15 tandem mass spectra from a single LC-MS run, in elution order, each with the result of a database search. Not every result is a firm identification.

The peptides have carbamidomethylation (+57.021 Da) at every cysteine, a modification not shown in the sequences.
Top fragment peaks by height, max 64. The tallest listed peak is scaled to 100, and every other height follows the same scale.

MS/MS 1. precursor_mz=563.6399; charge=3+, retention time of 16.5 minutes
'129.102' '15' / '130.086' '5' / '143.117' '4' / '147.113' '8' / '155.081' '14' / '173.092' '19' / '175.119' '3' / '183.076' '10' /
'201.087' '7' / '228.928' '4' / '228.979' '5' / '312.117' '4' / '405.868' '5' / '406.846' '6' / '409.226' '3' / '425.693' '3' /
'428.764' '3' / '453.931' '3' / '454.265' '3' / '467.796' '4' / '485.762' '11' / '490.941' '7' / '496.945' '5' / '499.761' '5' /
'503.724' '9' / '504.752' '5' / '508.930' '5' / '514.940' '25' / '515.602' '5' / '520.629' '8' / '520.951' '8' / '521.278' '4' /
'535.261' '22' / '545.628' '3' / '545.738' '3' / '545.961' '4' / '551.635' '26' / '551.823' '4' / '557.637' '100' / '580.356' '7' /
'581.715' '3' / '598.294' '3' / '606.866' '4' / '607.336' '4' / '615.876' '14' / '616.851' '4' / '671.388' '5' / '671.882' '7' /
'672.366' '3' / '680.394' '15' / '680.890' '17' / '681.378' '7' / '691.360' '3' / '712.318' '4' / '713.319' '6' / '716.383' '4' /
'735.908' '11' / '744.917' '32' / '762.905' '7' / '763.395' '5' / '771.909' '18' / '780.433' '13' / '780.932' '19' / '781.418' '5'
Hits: no peptide assigned
Observed mass: 1687.898 Da

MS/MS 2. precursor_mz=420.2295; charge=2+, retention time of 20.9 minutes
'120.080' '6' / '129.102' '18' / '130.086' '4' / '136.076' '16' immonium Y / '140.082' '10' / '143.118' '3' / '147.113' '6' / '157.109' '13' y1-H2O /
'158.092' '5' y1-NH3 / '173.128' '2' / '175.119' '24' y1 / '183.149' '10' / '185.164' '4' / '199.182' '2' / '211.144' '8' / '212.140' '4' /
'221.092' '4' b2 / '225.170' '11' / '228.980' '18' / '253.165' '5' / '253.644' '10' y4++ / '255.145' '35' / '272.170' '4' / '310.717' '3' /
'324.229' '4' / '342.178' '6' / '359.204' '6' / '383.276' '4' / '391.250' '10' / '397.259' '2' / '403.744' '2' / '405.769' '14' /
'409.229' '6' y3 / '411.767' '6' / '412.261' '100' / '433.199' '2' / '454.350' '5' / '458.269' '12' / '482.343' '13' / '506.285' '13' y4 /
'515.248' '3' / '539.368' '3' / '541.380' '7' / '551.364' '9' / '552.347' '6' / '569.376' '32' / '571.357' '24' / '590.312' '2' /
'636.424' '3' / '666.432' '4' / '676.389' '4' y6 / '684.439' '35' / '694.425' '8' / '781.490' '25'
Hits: {"YGLPPHR": "fair, 75%"}
Observed mass: 838.444 Da

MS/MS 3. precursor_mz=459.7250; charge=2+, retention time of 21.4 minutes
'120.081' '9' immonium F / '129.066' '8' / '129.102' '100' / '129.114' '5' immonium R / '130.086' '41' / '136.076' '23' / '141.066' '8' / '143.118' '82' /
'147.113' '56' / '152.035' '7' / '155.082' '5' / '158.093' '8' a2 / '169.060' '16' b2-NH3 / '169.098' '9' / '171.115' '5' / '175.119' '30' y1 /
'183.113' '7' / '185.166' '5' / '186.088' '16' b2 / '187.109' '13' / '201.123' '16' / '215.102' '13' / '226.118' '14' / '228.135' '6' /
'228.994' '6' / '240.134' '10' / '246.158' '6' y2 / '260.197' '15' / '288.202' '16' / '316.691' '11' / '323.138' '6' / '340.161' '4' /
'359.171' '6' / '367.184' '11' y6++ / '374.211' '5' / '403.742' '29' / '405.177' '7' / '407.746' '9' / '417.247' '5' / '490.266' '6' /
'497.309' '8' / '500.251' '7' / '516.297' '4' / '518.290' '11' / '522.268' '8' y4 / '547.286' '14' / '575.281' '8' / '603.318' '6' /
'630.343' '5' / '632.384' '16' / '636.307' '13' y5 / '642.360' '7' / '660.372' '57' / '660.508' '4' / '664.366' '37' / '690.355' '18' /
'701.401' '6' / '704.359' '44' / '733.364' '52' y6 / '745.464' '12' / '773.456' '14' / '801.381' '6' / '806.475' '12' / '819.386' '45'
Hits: {"GQPNFEAR": "fair, 75%"}
Observed mass: 917.435 Da

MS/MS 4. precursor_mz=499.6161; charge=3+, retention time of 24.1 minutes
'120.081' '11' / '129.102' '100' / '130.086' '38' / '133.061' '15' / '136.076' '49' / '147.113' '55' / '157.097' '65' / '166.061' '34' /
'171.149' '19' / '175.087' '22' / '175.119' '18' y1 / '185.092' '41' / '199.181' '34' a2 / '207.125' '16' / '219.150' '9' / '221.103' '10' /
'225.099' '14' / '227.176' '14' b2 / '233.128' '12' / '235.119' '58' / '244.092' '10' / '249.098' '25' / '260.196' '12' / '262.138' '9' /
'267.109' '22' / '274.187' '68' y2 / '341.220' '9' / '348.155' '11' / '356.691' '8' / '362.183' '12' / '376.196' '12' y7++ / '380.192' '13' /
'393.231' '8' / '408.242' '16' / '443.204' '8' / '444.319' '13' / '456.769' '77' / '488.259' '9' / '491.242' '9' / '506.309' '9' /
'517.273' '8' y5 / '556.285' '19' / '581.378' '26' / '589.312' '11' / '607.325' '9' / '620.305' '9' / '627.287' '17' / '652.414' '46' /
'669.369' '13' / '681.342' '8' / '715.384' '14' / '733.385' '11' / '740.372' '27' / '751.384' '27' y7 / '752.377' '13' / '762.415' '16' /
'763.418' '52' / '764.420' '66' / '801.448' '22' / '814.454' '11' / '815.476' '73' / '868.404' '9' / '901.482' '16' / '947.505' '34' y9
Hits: {"ILVSHPVPHGADVR": "good, 85%"}
Calculated mass: 1495.8259 Da
Precursor mass error: +0.4 ppm
Intensity explained: 14%
Observed mass: 1495.826 Da

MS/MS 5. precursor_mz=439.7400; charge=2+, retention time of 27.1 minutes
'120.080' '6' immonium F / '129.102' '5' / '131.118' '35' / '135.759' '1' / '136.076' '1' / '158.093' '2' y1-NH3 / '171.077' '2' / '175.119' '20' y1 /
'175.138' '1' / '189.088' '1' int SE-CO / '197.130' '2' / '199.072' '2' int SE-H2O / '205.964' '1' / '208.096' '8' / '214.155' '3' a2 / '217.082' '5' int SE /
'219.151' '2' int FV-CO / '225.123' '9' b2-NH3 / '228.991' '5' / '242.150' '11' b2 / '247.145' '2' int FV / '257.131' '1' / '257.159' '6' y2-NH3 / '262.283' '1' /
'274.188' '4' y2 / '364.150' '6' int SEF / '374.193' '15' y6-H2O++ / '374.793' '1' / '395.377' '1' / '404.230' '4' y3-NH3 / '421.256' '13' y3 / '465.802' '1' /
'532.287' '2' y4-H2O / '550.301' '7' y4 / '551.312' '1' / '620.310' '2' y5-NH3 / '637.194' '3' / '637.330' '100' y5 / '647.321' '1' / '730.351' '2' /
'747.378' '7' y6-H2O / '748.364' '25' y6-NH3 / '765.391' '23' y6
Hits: {"LQSEFVR": "firm, 99%"}
Calculated mass: 877.4658 Da
Precursor mass error: -0.4 ppm
Intensity explained: 79%
Observed mass: 877.465 Da

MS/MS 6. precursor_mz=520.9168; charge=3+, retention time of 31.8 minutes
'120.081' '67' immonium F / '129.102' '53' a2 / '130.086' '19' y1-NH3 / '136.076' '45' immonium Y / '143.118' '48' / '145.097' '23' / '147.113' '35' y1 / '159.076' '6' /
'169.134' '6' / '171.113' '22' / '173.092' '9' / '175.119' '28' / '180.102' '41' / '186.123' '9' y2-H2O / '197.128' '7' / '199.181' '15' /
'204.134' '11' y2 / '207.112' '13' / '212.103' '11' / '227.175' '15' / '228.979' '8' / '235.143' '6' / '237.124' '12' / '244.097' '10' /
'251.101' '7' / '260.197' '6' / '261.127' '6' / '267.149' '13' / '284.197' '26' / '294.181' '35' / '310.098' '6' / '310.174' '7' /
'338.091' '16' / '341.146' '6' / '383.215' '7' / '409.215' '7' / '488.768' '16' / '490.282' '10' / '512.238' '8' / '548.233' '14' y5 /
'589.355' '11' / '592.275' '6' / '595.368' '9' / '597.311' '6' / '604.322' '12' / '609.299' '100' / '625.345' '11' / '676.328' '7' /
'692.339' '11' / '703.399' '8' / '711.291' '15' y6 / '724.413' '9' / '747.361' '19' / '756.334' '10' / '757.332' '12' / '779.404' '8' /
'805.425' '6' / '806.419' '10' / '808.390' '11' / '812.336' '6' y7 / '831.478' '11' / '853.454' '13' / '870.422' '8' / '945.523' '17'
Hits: {"VGKMVSFTYDDNGK": "good, 90%"}
Calculated mass: 1559.7290 Da
Precursor mass error: -0.3 ppm
Intensity explained: 26%
Observed mass: 1559.729 Da

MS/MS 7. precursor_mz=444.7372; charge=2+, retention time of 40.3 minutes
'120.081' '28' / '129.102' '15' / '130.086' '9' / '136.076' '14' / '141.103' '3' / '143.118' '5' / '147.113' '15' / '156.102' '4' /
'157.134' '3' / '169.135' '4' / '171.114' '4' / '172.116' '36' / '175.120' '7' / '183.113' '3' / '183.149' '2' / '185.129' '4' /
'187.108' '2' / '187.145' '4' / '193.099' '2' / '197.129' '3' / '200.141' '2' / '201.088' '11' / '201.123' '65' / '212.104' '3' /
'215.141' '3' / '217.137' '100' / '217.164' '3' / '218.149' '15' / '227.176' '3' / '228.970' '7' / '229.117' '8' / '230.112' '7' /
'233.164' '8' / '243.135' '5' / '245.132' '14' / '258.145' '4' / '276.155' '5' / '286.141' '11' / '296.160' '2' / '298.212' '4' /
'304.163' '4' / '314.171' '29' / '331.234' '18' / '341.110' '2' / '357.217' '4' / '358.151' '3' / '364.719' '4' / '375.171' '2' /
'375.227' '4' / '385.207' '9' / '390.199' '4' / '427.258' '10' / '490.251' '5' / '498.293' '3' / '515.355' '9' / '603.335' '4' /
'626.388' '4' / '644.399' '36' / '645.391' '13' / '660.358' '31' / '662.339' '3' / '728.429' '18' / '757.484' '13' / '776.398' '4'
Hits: unknown
Observed mass: 887.460 Da

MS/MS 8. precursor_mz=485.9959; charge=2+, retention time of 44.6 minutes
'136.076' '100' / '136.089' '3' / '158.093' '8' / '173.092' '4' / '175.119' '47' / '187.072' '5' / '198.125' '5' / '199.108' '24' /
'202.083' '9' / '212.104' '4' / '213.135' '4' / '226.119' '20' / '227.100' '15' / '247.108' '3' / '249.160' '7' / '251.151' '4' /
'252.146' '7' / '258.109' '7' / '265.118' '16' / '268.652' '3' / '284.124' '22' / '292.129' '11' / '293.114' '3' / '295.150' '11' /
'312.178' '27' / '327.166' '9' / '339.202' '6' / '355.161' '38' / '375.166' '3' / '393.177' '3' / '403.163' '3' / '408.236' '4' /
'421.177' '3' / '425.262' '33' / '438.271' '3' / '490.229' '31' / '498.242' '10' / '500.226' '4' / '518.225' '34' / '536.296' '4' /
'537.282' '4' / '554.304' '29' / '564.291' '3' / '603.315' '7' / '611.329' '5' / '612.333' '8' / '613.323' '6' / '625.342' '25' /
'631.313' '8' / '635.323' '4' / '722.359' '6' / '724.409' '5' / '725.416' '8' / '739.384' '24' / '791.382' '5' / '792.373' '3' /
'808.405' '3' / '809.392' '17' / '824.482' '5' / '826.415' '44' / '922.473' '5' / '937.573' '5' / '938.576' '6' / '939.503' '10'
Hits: unassigned
Observed mass: 969.977 Da
Several fragments fit a peptide of similar m/z: YEPQLVILGEHR (3+, m/z 485.26): y1 175.119, b2 293.114, y2 312.178, y4 498.242, b4 518.225, y5 611.329, b5 631.313, y6 724.409

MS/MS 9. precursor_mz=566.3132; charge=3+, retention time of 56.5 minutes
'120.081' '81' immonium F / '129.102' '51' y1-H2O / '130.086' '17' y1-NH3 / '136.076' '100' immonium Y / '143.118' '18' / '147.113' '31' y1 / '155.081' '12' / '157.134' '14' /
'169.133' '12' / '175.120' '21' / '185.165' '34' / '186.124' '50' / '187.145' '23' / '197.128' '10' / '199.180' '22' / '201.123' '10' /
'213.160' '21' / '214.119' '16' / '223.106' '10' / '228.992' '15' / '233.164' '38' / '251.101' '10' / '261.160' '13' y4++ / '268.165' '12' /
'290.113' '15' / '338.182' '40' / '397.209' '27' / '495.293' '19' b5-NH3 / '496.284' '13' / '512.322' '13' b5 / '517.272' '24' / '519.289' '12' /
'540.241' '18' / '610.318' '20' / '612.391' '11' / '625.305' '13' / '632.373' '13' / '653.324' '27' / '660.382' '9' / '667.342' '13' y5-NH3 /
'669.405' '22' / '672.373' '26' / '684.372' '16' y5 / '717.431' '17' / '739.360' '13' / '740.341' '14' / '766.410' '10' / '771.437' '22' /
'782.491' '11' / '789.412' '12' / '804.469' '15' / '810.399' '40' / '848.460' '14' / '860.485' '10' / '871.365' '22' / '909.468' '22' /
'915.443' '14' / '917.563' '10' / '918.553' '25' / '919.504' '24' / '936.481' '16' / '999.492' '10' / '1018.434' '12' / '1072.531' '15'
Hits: {"KAIQAVSSDIYNFLK": "fair, 75%"}
Observed mass: 1695.918 Da
Likely co-fragmented peptide: KFPGLEVLGSYYVAEDGKYK (4+, m/z 566.55): y5 610.318, b6 672.373, y6 739.360, b7 771.437, y7 810.399, y8 909.468, y9 1072.531

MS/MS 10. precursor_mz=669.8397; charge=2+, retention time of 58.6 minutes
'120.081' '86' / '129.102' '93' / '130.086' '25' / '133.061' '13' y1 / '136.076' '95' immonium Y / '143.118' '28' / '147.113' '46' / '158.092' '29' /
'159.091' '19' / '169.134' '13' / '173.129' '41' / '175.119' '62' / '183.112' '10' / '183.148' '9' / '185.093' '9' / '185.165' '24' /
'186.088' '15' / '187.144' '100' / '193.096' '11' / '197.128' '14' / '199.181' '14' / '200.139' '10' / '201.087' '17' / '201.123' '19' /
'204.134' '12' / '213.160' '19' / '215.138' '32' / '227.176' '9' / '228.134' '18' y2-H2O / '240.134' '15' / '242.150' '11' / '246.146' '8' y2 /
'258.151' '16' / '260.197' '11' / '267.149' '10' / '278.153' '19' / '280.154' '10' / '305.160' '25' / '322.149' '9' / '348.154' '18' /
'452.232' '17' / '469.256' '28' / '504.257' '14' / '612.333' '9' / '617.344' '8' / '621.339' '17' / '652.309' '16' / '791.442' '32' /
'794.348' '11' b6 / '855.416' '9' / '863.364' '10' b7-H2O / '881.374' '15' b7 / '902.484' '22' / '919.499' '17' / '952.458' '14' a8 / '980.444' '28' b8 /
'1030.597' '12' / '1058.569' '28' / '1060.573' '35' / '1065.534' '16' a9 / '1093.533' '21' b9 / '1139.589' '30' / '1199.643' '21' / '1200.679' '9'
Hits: {"RYMDIDSVIIN": "fair, 75%"}
Observed mass: 1337.665 Da

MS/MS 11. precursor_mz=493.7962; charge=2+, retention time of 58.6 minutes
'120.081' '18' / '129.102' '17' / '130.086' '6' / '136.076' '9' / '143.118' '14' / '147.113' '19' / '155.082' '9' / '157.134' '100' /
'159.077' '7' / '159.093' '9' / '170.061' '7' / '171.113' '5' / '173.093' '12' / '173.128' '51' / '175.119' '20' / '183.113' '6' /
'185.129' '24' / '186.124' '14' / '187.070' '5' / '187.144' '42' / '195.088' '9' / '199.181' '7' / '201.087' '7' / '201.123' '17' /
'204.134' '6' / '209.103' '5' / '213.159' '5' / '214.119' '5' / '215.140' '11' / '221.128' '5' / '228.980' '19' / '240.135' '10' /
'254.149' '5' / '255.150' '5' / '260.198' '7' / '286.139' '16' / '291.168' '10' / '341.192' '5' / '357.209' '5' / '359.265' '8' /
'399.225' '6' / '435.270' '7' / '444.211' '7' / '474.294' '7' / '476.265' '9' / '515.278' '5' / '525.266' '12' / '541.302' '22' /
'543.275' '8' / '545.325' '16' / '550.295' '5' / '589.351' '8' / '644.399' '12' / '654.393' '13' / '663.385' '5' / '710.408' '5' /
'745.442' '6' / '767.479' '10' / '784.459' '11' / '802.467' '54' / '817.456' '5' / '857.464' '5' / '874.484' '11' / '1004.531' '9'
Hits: none found
Observed mass: 985.578 Da
Several fragments fit a peptide of similar m/z: SIAEGETAHAFGHLDFIR (4+, m/z 493.50): y1 175.119, b2 201.123, y3 435.270, y4 550.295, y5 663.385, y7 857.464, y8 1004.531

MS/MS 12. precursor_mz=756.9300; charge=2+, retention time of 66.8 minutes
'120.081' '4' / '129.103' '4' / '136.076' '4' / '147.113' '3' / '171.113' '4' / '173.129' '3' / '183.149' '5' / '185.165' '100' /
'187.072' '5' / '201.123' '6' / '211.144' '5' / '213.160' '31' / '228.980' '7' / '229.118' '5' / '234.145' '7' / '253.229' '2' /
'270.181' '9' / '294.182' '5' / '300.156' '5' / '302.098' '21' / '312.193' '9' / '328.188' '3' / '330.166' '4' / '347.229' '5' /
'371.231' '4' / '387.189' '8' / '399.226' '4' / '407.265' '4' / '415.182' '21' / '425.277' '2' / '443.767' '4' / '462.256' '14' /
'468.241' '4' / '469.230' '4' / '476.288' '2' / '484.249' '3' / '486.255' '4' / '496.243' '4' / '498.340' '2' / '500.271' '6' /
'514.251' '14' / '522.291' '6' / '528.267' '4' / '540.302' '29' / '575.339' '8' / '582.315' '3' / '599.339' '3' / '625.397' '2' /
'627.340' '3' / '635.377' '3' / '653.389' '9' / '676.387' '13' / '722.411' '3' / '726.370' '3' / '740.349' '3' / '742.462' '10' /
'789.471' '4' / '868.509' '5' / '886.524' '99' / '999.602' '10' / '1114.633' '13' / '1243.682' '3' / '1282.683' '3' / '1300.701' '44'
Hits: unassigned
Observed mass: 1511.845 Da

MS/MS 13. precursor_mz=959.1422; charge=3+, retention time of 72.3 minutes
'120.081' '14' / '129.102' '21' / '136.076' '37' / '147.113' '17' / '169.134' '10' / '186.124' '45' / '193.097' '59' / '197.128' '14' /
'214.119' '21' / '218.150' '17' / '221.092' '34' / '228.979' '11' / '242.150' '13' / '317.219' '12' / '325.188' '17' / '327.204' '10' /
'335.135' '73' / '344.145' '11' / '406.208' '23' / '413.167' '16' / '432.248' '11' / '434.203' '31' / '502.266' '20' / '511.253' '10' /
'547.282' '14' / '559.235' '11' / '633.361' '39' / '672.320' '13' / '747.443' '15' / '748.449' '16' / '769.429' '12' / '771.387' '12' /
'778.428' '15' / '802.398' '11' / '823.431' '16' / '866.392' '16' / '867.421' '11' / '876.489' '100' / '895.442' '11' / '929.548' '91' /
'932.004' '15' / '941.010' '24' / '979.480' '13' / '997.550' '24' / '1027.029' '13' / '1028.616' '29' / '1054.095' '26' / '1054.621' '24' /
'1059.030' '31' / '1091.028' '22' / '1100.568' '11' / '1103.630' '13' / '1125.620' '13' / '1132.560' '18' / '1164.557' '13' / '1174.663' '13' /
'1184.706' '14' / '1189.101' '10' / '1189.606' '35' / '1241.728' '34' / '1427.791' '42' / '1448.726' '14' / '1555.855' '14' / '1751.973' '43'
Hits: not identified
Observed mass: 2874.405 Da

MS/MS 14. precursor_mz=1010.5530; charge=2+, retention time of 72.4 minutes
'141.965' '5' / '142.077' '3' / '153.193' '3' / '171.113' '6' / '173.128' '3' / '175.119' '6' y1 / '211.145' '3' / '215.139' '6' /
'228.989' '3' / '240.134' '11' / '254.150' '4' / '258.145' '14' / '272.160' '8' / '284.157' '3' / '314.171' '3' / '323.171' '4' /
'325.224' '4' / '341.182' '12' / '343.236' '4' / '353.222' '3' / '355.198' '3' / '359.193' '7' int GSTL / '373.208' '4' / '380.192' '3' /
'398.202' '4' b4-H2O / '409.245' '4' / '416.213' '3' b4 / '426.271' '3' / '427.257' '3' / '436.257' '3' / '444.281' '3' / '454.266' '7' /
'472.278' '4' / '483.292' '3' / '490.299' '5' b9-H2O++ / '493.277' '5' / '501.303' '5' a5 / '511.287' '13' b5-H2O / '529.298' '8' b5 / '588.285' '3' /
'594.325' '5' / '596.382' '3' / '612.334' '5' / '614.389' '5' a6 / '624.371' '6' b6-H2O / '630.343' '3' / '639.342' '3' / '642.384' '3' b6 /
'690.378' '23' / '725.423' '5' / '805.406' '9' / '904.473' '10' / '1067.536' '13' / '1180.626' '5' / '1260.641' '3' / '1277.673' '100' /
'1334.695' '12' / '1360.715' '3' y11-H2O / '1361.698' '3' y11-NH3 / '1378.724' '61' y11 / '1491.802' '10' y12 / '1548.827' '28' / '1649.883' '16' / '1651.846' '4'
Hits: {"K[Acetyl]GSTLLLELLKDYDVDR": "tentative, 50%", "[Acetyl]-KGSTLLLELLKDYDVDR": "speculative, 25%"}
Observed mass: 2019.091 Da

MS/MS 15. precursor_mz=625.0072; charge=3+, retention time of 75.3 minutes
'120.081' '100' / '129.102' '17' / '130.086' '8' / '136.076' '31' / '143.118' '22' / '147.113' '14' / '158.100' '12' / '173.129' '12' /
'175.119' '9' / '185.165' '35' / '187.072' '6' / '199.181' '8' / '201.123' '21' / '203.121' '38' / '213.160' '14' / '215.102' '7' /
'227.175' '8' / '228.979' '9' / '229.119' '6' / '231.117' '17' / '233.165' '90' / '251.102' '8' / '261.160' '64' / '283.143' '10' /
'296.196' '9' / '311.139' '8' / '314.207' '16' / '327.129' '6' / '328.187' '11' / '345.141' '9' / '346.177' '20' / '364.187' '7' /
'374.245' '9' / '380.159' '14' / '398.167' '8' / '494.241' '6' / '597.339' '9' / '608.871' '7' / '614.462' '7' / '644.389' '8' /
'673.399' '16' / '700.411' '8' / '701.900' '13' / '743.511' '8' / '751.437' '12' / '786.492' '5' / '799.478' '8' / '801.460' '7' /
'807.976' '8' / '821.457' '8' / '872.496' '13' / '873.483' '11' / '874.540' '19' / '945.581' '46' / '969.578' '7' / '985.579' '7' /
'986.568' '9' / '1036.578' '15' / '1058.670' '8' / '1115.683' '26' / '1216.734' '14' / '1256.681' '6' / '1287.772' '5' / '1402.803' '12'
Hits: unknown
Observed mass: 1872.000 Da

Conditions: Sample conditions: organism: Metallosphaera javensis; material: whole cells; treatment: none (host monoculture). Digestion of the proteins employed trypsin. Instrument = Orbitrap Exploris 480; fragmentation = HCD.